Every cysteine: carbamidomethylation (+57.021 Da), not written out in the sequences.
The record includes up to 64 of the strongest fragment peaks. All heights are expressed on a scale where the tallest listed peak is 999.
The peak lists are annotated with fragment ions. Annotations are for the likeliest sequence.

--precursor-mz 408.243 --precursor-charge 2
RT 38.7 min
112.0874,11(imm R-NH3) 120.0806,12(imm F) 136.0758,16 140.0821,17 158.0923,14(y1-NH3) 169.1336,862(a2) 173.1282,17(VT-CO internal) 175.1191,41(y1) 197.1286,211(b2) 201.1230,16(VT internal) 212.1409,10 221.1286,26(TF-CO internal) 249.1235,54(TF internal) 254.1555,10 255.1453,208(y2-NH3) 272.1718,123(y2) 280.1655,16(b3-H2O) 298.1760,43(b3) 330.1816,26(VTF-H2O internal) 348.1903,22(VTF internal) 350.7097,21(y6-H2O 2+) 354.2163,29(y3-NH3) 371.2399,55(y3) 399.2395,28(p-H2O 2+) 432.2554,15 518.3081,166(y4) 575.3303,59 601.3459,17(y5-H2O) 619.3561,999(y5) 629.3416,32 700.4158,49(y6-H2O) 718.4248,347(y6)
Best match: PVTFVPR (confidence 90%)
PTMs: none; Calculated mass: 814.4701 Da; Matched intensity: 96%

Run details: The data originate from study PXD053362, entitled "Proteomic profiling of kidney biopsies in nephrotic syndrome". Sample source (organism): Homo sapiens. Experimental condition: material: laser-microdissected kidney biopsy tissue (FFPE); clinical group: idiopathic nephrotic syndrome. The protease here was trypsin. Instrument and fragmentation method: Orbitrap Exploris 480, HCD.